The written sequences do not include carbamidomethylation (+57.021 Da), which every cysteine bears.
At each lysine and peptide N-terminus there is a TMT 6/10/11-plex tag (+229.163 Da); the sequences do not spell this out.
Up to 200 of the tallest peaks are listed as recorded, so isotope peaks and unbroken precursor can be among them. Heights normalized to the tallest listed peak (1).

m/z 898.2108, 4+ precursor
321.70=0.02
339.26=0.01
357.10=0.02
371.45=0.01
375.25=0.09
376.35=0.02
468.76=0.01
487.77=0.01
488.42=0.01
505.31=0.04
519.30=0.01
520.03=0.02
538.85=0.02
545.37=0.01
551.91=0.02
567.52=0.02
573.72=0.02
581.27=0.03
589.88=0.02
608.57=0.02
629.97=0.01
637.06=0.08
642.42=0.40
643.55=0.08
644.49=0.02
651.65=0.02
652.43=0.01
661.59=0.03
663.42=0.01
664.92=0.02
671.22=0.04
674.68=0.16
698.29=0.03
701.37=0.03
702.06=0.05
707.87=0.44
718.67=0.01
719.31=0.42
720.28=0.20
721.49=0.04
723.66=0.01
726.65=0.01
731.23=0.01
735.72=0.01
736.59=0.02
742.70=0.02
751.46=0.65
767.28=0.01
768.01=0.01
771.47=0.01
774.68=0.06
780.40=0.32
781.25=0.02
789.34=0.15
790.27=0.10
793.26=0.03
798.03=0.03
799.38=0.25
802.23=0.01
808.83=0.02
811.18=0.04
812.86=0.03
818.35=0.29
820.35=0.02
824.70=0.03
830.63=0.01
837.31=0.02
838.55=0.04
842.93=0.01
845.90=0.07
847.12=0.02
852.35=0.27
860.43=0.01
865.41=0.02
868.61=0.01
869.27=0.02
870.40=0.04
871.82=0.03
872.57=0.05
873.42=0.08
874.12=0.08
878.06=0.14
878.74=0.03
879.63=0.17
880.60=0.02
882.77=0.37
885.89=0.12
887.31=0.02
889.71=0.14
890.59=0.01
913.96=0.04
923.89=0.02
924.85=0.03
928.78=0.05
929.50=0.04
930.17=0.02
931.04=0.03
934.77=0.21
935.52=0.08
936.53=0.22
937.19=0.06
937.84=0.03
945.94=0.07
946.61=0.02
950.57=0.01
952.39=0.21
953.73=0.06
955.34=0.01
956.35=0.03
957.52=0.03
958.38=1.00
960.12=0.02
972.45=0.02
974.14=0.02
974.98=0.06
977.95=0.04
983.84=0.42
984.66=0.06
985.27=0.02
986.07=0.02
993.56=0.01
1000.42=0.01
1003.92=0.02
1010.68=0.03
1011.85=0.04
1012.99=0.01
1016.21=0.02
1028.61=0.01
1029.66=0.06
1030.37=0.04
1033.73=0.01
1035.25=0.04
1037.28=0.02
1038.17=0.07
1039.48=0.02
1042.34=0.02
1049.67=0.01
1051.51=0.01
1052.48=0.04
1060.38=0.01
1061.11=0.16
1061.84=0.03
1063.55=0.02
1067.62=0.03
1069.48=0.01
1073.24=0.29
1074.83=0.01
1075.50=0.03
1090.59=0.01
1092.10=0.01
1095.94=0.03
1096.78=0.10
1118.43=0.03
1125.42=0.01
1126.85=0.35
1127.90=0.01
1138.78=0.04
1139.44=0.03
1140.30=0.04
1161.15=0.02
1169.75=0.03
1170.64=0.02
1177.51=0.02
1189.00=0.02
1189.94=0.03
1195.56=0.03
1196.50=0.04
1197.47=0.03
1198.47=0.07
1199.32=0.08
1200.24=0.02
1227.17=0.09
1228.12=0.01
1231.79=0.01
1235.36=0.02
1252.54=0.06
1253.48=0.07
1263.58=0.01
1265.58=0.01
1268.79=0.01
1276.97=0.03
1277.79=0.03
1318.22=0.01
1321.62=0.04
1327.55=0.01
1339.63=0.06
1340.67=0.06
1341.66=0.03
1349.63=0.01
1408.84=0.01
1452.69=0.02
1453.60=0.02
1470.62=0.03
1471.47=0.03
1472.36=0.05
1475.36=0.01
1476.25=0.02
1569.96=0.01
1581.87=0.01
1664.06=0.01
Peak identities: y3 +AER at 375.25, y6 +PGI at 642.42, y7 +F at 789.34, y8 +M[Oxidation] at 936.53, y11 +GTT at 1195.56, y12 +G at 1252.54, y13 +S at 1339.63, y14 +M at 1470.62, b2 +CD at 505.31, b4 +VD at 719.31, b5 +V at 818.35, b14^3 at 707.87, b15^3 +M at 751.46, b16^3 +S at 780.40, b17^3 +G at 799.38, b20^3 +GTT at 885.89, b21^3 +M[Oxidation] at 934.77, b22^3 +F at 983.84, y13-H2O at 1321.62, y3+i at 376.35, y6+i at 643.55, b4+i at 720.28, y13+i at 1340.67
Top hit: CDVDVRKELYGNIVMSGGTTM[Oxidation]FPGIAER
Posterior probability: 0.99
Could also be: none close
Chemical formula: C149[13C]8H255N39[15N]2O48S3
Calculated monoisotopic mass: 3588.8144 Da
Precursor error: -0.1 ppm
Explained intensity: 37%
Backbone bonds with an ion: 11 of 27
Taxon: Saccharomyces cerevisiae
Neutral mass: 3588.814 Da
Order not fixed by the main ion series: C1-D2, V3-D4, R6-V14, G18-T20, P23-I25, A26-R28

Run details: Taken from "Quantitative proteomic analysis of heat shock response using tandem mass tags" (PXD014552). Sample organism: Saccharomyces cerevisiae. Experimental condition: run type: fraction series; method: TMT 2-plex, multinotch SPS-MS3, Orbitrap Fusion; fraction: super-fraction 10. Low-resolution MS/MS; allow 0.5 m/z on fragment masses.